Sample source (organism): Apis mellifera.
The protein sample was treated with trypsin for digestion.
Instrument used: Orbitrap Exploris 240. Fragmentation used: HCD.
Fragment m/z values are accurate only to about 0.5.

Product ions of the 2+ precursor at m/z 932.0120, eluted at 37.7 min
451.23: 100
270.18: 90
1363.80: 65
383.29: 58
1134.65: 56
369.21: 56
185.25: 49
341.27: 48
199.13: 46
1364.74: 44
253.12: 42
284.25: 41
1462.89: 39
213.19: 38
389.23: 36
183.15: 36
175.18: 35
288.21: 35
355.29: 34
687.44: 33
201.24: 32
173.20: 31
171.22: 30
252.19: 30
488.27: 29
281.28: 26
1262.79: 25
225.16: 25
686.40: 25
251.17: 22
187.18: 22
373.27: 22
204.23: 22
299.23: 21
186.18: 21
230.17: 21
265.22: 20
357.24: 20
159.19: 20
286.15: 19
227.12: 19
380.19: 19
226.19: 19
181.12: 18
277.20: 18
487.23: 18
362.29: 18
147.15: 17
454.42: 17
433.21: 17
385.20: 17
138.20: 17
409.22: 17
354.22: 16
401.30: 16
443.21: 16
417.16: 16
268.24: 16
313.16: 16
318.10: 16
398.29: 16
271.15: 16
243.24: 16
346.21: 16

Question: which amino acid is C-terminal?
R (arginine).

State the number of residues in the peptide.
17 residues long.

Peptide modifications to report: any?
No, none.

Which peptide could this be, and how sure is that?
VTSIVTQGNEFAQVTIR (prob. 0.90)

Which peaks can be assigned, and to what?
173.20 (a2), 175.18 (y1), 183.15 (b2-H2O), 201.24 (b2), 270.18 (b3-H2O or y2-H2O), 288.21 (y2 or b3), 373.27 (a4), 383.29 (b4-H2O), 389.23 (y3), 401.30 (b4), 488.27 (y4), 687.44 (y6), 1134.65 (y10), 1262.79 (y11), 1363.80 (y12), 1364.74 (y12 13C), 1462.89 (y13)

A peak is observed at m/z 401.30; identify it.
The peak at m/z 401.30 is assigned to b4, which represents the first 4 residues (VTSI), charge 1+.

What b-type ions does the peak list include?
b2 and b4.

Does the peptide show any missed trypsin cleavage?
No missed sites.

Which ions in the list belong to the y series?
y1, y3, y4, y6, y10, y11, y12 and y13.